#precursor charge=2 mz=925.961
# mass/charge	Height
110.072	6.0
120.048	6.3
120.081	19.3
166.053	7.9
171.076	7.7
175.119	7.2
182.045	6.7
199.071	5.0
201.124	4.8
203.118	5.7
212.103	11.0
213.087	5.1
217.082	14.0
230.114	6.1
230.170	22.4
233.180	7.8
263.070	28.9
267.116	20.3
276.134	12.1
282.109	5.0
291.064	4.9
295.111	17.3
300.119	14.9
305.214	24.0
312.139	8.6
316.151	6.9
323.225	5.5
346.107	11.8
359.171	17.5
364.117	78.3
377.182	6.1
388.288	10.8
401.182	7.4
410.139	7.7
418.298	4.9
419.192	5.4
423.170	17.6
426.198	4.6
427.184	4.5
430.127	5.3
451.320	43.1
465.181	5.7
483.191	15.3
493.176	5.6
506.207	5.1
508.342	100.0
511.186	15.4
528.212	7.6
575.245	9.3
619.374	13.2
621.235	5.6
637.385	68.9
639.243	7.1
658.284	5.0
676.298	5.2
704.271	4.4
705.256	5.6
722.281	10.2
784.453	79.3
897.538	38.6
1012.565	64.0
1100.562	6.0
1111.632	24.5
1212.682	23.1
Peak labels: {"451.320": "y1 +K(tmtpro)", "508.342": "y2 +G", "637.385": "y3 +E", "784.453": "y4 +F", "897.538": "y5 +L", "1012.565": "y6 +D", "1111.632": "y7 +V", "1212.682": "y8 +T", "217.082": "b2 +TD", "364.117": "b3 +M(ox)", "511.186": "b4 +F", "639.243": "b5 +Q", "619.374": "y3-H2O", "199.071": "b2-H2O", "300.119": "b3-CH4SO", "346.107": "b3-H2O", "493.176": "b4-H2O", "575.245": "b5-CH4SO", "621.235": "b5-H2O", "676.298": "b6-CH4SO", "722.281": "b6-H2O", "483.191": "a4", "201.124": "int(TV)", "212.103": "int(QT-H2O)", "230.114": "int(QT)", "263.070": "int(DM(ox))", "267.116": "int(M(ox)F-CO)", "276.134": "int(FQ)", "295.111": "int(M(ox)F)", "316.151": "int(TVD)", "359.171": "int(FQT-H2O)", "377.182": "int(FQT)", "410.139": "int(DM(ox)F)", "423.170": "int(M(ox)FQ)", "120.081": "imm(F)", "305.214": "tag ion"}
Peptide call: TDM(ox)FQTVDLFEGK(tmtpro)
ID confidence: high
Mods: oxidation on M3 and a TMTpro tag on K13 | Bonds covered: 11 of 12 | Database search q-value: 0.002 | Protein: Transgelin (TAGLN, Q01995) | Residues: 109-121 | Taxon: Homo sapiens

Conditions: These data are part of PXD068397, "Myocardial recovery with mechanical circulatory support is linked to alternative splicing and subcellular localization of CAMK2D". In terms of species, the sample is from Homo sapiens. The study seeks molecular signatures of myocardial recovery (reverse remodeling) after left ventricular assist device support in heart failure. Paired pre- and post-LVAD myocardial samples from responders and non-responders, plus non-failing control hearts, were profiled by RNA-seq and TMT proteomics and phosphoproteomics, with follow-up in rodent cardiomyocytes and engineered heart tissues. Digest: trypsin. The spectra were recorded on Q Exactive HF-X. Processing: isotope clusters collapsed and converted to charge 1; other peaks left as measured.